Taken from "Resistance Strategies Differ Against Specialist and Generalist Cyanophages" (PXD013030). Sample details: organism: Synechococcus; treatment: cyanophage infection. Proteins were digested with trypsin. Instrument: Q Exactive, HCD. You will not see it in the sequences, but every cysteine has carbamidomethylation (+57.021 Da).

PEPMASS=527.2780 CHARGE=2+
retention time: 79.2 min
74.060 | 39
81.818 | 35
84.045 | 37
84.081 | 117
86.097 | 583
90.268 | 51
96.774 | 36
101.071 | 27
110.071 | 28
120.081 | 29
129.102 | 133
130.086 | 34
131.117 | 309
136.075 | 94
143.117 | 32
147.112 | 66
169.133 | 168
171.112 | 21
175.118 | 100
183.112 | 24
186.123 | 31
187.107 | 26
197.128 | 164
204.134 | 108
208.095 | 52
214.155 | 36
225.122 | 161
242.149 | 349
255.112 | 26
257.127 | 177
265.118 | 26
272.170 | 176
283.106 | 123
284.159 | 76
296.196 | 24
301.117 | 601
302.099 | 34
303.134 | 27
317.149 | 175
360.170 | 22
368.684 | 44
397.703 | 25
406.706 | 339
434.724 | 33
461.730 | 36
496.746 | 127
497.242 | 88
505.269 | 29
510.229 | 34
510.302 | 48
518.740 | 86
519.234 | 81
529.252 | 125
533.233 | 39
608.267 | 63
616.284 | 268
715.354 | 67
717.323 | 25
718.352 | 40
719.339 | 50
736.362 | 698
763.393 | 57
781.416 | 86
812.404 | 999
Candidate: LQPVSPCPR
Confidence: near certain, 99%
Elemental formula: C45H76N14O13S; Monoisotopic mass: 1052.5437 Da; Matched intensity: 48%; Backbone bonds with an ion: 6 of 8; Order taken from the database: L1-Q2, P6-C7
What each peak is: 84.045 is immonium Q-NH3, 86.097 is immonium L/I, 101.071 is immonium Q, 169.133 is int PV-CO, 175.118 is y1, 187.107 is int VS, 197.128 is int PV, 214.155 is a2, 225.122 is b2-NH3, 242.149 is b2, 272.170 is y2, 284.159 is int PVS, 397.703 is y7-H2O^2, 406.706 is y7^2, 461.730 is y8-H2O^2, 529.252 is y4, 616.284 is y5, 715.354 is y6, 812.404 is y7